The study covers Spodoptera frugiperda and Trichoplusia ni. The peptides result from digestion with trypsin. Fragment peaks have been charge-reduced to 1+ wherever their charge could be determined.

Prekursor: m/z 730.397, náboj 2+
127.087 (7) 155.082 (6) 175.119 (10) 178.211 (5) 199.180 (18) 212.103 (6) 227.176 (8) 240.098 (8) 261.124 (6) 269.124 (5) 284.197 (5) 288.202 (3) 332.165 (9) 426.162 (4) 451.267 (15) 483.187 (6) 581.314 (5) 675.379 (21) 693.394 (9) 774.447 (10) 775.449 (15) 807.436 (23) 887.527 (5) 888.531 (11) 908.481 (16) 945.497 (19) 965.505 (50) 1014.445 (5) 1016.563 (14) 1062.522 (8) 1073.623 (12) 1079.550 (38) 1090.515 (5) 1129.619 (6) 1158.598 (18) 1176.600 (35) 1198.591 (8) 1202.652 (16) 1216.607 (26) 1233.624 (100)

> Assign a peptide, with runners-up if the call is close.
ILGPNGTNLEYIR - 0.99

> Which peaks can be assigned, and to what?
GP-CO internal (127.087), GP internal (155.082), y1 (175.119), a2 (199.180), PN internal (212.103), b2 (227.176), GPN internal (269.124), b3 (284.197), y2 (288.202), y3 (451.267), y5-H2O (675.379), y5 (693.394), y6 (807.436), y7 (908.481), y8 (965.505), y9-NH3 (1062.522), y9 (1079.550), y10-H2O (1158.598), y10 (1176.600), y11-NH3 (1216.607), y11 (1233.624)

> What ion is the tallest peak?
At m/z 1233.624: y11, corresponding to the last 11 residues (GPNGTNLEYIR), charge 1+.